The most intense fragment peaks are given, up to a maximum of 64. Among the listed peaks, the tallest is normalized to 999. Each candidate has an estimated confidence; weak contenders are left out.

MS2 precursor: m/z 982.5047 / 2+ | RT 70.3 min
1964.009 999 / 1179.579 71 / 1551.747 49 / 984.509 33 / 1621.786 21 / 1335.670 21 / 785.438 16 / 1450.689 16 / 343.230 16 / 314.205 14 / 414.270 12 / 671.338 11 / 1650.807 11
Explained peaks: 343.230 = y3 +PVK; 414.270 = y4 +A; 1179.579 = y11; 1335.670 = y13 +GV; 1450.689 = y14 +D; 1551.747 = y15 +T; 1650.807 = y16 +V; 314.205 = b3 +SLI; 785.438 = b8; 1621.786 = b16; 1964.009 = p
Possible identities:
#1 SLIVTDGVFSMDGDIAPVK (90%)
Molecular formula: C87H142N20O29S; Precursor mass error: -1.2 ppm; Explained intensity: 97%; Bond coverage: 7 of 18; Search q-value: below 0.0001; Neutral mass: 1962.995 Da; Stretches of unproven order: S1-I3, G7-V8, F9-I15, P17-K19

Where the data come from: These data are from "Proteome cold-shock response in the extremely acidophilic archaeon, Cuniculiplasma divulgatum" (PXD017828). Species of origin: Cuniculiplasma divulgatum. Experimental condition: strain: S5 (JCM 30642T); material: cells; medium: modified DSMZ medium 88. The proteins underwent trypsin digestion.